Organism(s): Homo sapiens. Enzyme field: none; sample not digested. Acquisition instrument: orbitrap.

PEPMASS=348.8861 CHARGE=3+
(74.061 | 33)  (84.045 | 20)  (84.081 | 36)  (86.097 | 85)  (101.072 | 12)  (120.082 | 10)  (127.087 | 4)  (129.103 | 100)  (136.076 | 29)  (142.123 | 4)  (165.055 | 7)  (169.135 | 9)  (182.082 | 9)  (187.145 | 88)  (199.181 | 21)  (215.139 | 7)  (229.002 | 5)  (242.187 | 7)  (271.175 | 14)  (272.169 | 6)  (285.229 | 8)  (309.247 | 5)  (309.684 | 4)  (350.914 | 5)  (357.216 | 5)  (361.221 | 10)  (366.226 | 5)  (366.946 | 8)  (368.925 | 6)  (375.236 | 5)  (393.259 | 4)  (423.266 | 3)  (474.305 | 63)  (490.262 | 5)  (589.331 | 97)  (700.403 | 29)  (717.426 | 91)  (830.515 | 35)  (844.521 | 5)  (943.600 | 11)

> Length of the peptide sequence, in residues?
9 residues.

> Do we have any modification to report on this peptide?
No, none.

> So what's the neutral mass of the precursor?
Multiplying (m/z − 1.00728) by 3 gives a neutral mass of 1043.636 Da.

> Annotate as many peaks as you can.
a1+ 74.061, imm K-NH3 84.081, imm L/I 86.097, a2+ 187.145, b2+ 215.139, internal LK 242.187, internal LKD 357.216, y3+ 361.221, y4+ 474.305, y5+ 589.331, y6-NH3+ 700.403, y6+ 717.426, y7+ 830.515, y8+ 943.600

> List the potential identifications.
  TLLKDIRSV: confident

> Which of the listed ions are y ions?
y3, y4, y5, y6, y7 and y8.

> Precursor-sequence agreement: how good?
By calculation the m/z is 348.8852, which means an error of +2.5 ppm.

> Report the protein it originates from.
Protein-L-histidine N-pros-methyltransferase (METTL9, Q9H1A3), residues 220 to 228.